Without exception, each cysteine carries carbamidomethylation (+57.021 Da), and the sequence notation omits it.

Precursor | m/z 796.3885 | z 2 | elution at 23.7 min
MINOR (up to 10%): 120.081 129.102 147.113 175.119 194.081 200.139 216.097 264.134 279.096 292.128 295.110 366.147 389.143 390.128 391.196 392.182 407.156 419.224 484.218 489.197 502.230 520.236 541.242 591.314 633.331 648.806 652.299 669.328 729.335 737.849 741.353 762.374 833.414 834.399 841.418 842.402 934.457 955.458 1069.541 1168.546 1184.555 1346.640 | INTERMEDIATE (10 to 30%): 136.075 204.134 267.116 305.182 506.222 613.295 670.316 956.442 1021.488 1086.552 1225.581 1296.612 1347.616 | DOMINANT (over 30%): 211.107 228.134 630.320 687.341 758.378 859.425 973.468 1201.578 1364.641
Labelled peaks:
y1-H2O+ 129.102
imm Y 136.075
y1+ 147.113
a2+ 200.139
y2+ 204.134
b2-NH3+ 211.107
internal NT 216.097
b2+ 228.134
internal QY-CO 264.134
internal YD 279.096
internal QY 292.128
y3+ 305.182
b3+ 391.196
internal YDL 392.182
internal QYD 407.156
y4+ 419.224
b4-NH3+ 489.197
b4+ 506.222
internal QYDL 520.236
y6-NH3+ 613.295
y6+ 630.320
y7-H2O+ 669.328
y7-NH3+ 670.316
y7+ 687.341
y14-H2O++ 737.849
y8-NH3+ 741.353
y8+ 758.378
b7+ 834.399
y9-H2O+ 841.418
y9-NH3+ 842.402
y9+ 859.425
y10-H2O+ 955.458
y10-NH3+ 956.442
y10+ 973.468
y11+ 1086.552
y12-NH3+ 1184.555
y12+ 1201.578
y13-H2O+ 1346.640
y13-NH3+ 1347.616
y13+ 1364.641
Candidates:
1. VQYDLNTAGPNNTGK (prob. 99%)
Chemical formula: C67H106N20O25
Calculated mass: 1590.7638 Da
Mass error: -0.8 ppm
Observed mass: 1590.762 Da

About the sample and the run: The digest was prepared with trypsin. Tandem mass spectra were obtained on Q Exactive HF by means of HCD fragmentation.